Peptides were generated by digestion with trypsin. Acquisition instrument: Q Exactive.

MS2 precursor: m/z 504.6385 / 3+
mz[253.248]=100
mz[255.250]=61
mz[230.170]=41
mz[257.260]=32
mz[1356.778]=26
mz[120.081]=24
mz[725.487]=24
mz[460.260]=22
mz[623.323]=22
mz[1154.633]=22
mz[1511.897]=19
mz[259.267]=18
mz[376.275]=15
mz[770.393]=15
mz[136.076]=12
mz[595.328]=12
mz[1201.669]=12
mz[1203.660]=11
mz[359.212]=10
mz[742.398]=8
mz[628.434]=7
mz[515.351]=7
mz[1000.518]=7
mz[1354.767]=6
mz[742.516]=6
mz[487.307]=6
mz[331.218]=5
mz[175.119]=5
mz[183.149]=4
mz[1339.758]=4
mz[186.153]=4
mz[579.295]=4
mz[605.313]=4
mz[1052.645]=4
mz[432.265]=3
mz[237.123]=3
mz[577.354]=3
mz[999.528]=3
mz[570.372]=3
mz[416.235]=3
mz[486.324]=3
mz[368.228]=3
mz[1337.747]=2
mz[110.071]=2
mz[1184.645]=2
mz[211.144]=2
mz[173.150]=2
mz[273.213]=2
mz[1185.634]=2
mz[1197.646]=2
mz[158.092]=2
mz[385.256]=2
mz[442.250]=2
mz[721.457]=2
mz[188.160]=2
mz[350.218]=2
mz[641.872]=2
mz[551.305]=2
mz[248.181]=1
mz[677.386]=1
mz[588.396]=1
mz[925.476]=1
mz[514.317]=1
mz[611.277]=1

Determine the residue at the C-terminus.
It is lysine (K).

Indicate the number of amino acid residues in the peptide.
Its length is 8 residues.

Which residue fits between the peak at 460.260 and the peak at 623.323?
A gap of 163.063 fits tyrosine (Y), residue mass 163.063.

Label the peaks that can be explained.
376.275: y1, 742.516: y4, 1052.645: y6, 577.354: y7^2+, 359.212: b1, 460.260: b2, 623.323: b3, 770.393: b4, 515.351: y2-NH3, 628.434: y3-NH3, 725.487: y4-NH3, 442.250: b2-H2O, 605.313: b3-H2O, 331.218: a1, 432.265: a2, 595.328: a3, 742.398: a4, 1511.897: prec, 514.317: int(FPLR), 120.081: Imm-F, 136.076: Imm-Y, 230.170: tag ion

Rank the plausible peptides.
(tmt)-ETYFPLRK(tmt) (0.99)